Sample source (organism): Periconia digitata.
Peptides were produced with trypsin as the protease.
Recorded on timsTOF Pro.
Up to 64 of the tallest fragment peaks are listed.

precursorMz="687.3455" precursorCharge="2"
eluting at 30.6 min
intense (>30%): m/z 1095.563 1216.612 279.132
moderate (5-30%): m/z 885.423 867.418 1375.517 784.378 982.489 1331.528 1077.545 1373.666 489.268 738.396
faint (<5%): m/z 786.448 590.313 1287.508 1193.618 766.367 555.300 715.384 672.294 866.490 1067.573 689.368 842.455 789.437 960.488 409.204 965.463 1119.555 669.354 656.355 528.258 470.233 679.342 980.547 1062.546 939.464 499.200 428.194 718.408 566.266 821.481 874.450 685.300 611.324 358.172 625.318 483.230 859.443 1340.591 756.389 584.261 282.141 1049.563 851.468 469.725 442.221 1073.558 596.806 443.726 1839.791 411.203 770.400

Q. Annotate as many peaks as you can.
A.
1095.563,b10
279.132,y2
885.423,b8
867.418,b8-H2O
784.378,b7
982.489,b9
1077.545,b10-H2O
489.268,y4
590.313,y5
766.367,b7-H2O
1067.573,a10
965.463,b9-NH3
358.172,b3
625.318,int(PESITP)
483.230,b9-NH3++
584.261,b5
596.806,b11++

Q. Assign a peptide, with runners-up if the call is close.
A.
* DNKPESITPIPY, firm, 99%